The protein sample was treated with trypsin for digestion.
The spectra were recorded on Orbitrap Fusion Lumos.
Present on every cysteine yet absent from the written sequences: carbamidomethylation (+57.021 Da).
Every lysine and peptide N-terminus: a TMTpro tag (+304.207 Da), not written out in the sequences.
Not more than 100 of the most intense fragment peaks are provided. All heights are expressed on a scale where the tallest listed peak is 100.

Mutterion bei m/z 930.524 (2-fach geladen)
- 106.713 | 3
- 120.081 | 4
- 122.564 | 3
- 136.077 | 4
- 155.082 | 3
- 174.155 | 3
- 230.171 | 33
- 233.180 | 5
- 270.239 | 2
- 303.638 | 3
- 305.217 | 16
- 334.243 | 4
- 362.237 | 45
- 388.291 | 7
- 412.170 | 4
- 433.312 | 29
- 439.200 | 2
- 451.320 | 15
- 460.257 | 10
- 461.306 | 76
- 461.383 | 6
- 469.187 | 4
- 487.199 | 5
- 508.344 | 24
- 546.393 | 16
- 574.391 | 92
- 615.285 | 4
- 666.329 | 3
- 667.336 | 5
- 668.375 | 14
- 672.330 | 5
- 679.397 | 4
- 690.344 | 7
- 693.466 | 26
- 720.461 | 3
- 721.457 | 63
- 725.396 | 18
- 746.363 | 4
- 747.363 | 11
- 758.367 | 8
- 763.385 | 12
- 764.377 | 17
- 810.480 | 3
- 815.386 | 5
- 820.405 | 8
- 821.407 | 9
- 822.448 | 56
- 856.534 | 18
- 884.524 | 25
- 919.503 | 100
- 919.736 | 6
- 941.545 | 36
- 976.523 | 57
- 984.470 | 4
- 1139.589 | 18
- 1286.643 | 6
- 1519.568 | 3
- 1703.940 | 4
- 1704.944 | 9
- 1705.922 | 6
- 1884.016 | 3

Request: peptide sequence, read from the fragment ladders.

Taking the precursor at m/z 930.524 with its charge of 2+, we get a neutral mass of 1859.033 Da.

From the C-terminus, the y series, with water plus one proton (19.018) as its origin:
y1 451.320: +432.302 = K(+304.21)
y2 508.344: +57.024 = G
y3 668.375: +160.031 = C(+57.02)
y4 725.396: +57.021 = G
y5 822.448: +97.052 = P
y6 919.503: +97.055 = P
y7 976.523: +57.020 = G
y8 1139.589: +163.066 = Y
From the last y ion to the intact peptide (MH+): 720.45 = a gap that this step does not resolve

b ions read from the N-terminal end; the starting point is a proton (1.007):
b1 362.237: +361.230 = G with the terminal +304.21
b2 461.306: +99.069 = V
b3 574.391: +113.085 = L/I
b4 721.457: +147.066 = F
b5 884.524: +163.067 = Y
b6 941.545: +57.021 = G

The spectrum matches GVLFYGPPGCGK, whose calculated mass is 1859.026 Da. The mass differences alone cannot distinguish L from I.

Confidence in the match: 0.99
Annotated peaks: y1 at 451.320; y2 at 508.344; y3 at 668.375; y4 at 725.396; y5 at 822.448; y6 at 919.503; y6^2 at 460.257; y7 at 976.523; y8 at 1139.589; b1 at 362.237; b2 at 461.306; b3 at 574.391; b4 at 721.457; b5 at 884.524; b6 at 941.545; a1 at 334.243; a2 at 433.312; a3 at 546.393; a4 at 693.466; a5 at 856.534; int GP at 155.082; int PPGCG at 469.187; immonium F at 120.081; immonium Y at 136.077; tag ion at 305.217